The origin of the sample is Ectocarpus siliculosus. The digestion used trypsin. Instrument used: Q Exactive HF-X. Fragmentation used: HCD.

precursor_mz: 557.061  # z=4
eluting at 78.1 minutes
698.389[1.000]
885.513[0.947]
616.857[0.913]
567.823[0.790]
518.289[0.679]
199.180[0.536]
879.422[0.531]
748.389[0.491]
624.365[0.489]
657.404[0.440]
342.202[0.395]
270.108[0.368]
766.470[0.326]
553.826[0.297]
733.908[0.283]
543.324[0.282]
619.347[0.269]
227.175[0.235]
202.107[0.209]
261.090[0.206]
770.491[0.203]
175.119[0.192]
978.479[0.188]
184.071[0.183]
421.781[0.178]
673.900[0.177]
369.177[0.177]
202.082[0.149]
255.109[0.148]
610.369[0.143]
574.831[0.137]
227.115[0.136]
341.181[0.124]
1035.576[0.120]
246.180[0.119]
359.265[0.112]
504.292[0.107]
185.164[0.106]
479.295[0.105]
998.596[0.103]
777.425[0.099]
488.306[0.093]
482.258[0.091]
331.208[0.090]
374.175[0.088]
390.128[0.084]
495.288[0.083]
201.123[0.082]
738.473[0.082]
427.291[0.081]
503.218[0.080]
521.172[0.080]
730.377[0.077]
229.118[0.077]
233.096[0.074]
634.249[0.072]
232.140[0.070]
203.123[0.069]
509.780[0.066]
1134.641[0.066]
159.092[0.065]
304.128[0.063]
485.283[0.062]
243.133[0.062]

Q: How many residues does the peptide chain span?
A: The peptide is 19 residues long.

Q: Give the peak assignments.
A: 246.18: y2; 359.27: y3; 488.31: y4; 619.35: y5; 748.39: y6; 879.42: y7; 730.38: y13++; 766.47: b6; 1035.58: b9; 518.29: b9++; 1134.64: b10; 567.82: b10++; 624.37: b11++; 673.90: b12++; 509.78: b9-NH3++; 738.47: a6; 270.11: internal PGD; 342.20: internal ELV; 369.18: internal VPGD; 374.18: internal MEL; 482.26: internal PGDVL; 503.22: internal EMEL; 521.17: internal MEME; 159.09: immonium W

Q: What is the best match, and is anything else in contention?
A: {"WRKPVVPGDVLVMEMELVK": 0.99}

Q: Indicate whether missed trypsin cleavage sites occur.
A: Number missed: 1, directly after R2.

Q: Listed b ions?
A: b6, b9, b10, b11 and b12.

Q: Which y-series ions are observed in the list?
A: y2, y3, y4, y5, y6, y7 and y13.

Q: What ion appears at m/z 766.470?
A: m/z 766.470, ion b6, the first 6 residues (WRKPVV), charge 1+.